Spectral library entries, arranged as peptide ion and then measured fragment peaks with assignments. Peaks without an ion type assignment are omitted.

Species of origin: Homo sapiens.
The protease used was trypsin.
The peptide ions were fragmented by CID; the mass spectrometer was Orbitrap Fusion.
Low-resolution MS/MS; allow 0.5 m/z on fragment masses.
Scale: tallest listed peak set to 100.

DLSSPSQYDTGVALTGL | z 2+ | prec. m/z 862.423
1321.58=100 y13;
1322.72=93 y13 isotope;
290.18=87 y3;
1250.47=70 b12;
731.42=62 y8;
403.26=61 y4;
1133.57=48 b11-H2O;
853.69=47 p-H2O^2+
Estimated probability: 99%